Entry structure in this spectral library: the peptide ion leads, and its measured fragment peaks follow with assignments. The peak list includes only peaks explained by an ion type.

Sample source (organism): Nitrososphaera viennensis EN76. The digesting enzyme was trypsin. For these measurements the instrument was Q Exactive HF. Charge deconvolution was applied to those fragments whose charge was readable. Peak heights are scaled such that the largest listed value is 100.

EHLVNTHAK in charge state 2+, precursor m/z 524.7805
84.0451 : 1.42 imm(E-H2O)
84.0812 : 11.43 imm(K-NH3)
86.0970 : 1.94 imm(L/I)
101.1079 : 1.70 imm(K)
102.0554 : 1.71 a1
110.0716 : 40.82 imm(H)
129.1024 : 12.96 y1-H2O
130.0864 : 7.04 y1-NH3
147.1127 : 10.41 y1
200.1402 : 2.17 y2-H2O
209.1033 : 5.99 HA internal
218.1500 : 24.61 y2
223.1560 : 4.20 HL-CO internal
239.1139 : 15.26 a2
249.0983 : 100.00 b2-H2O
251.1503 : 6.24 HL internal
267.1088 : 89.50 b2
310.1511 : 2.72 THA internal
335.1461 : 1.97 NTH-H2O internal
337.1983 : 1.74 y3-H2O
353.1577 : 4.87 NTH internal
355.2088 : 20.13 y3
362.1823 : 35.74 b3-H2O
380.1928 : 36.94 b3
424.1954 : 4.28 NTHA internal
438.2483 : 2.24 y4-H2O
451.7276 : 2.64 b8++
452.2262 : 4.46 VNTH internal
456.2566 : 10.58 y4
461.2520 : 5.63 b4-H2O
479.2632 : 4.26 b4
552.2893 : 2.53 y5-H2O
553.2764 : 3.42 y5-NH3
565.3087 : 9.44 a5
570.2998 : 35.79 y5
575.2943 : 5.40 b5-H2O
593.3083 : 2.50 b5
651.3607 : 5.51 y6-H2O
669.3680 : 70.46 y6
676.3440 : 6.78 b6-H2O
694.3524 : 4.86 b6
764.4381 : 7.47 y7-H2O
782.4520 : 96.04 y7
803.4158 : 11.73 a7
813.3986 : 13.84 b7-H2O
831.4124 : 9.30 b7
884.4395 : 1.80 b8-H2O
902.4435 : 1.83 b8
919.5125 : 38.38 y8
1048.5540 : 18.12 precursor
Match probability: 99%

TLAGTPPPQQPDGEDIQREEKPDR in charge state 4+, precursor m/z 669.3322
187.1440 : 31.72 a2
195.1124 : 1.30 PP internal
197.1294 : 1.21 b2-H2O
215.1388 : 12.46 b2
226.1189 : 2.80 PQ internal
286.1757 : 3.56 b3
354.1773 : 3.63 PQQ internal
420.2238 : 4.54 PPPQ internal
426.2354 : 2.40 b5-H2O
444.2440 : 3.43 b5
451.2301 : 3.05 PPQQ internal
515.2924 : 2.46 y4
523.2871 : 1.73 b6-H2O
548.2819 : 6.17 PPPQQ internal
643.3270 : 2.57 y10++
961.9450 : 1.73 y16-NH3++
970.4515 : 1.52 y16++
1170.6234 : 10.01 y9
1471.7140 : 22.16 y12
1586.7379 : 7.16 y13
1665.7706 : 4.06 y14-H2O
1683.7925 : 81.90 y14
1794.8239 : 7.54 y15-NH3
1811.8550 : 4.64 y15
2036.9581 : 29.10 y17
2116.9976 : 3.89 y18-NH3
2134.0134 : 73.82 y18
2214.0500 : 6.69 y19-NH3
2231.0679 : 100.00 y19
Match probability: 99%

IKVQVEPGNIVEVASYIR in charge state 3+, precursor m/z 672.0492
143.1181 : 3.06 VA-CO internal
171.1125 : 2.41 VA internal
175.1189 : 10.94 y1
201.1232 : 5.59 VE-CO internal
228.1342 : 4.35 VQ internal
229.1182 : 9.06 VE internal
269.1241 : 7.24 PGN internal
271.1754 : 2.66 y2-NH3
288.2028 : 4.66 y2
382.2076 : 2.77 PGNI internal
451.2659 : 3.96 y3
483.2729 : 4.59 b9++
538.2982 : 21.97 y4
568.3797 : 4.77 b5
609.3339 : 44.38 y5
697.4231 : 17.50 b6
708.4036 : 53.56 y6
819.4372 : 4.37 y7-H2O
837.4471 : 100.00 y7
851.4990 : 5.18 b8
936.5140 : 55.22 y8
948.5142 : 2.89 b9-NH3
965.5410 : 63.28 b9
1061.5944 : 2.76 b10-NH3
1078.6226 : 32.42 b10
Match probability: 99%

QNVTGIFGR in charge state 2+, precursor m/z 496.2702
72.0813 : 56.30 imm(V)
74.0606 : 17.98 imm(T)
84.0448 : 22.18 imm(Q-NH3)
86.0969 : 35.60 imm(L/I)
87.0556 : 3.54 imm(N)
101.0713 : 12.62 a1
120.0809 : 5.18 imm(F)
158.0925 : 4.07 y1-NH3
175.1190 : 13.49 y1
215.1139 : 4.01 a2
225.0983 : 22.77 b2-H2O
226.0825 : 15.55 b2-NH3
232.1404 : 10.09 y2
243.1088 : 20.42 b2
324.1662 : 7.40 b3-H2O
325.1505 : 11.01 b3-NH3
342.1778 : 5.53 b3
362.1811 : 5.22 y3-NH3
379.2083 : 33.30 y3
426.1979 : 6.37 b4-NH3
492.2924 : 11.63 y4
549.3143 : 69.53 y5
650.3618 : 100.00 y6
749.4327 : 38.55 y7
863.4709 : 9.27 y8
Match probability: 99%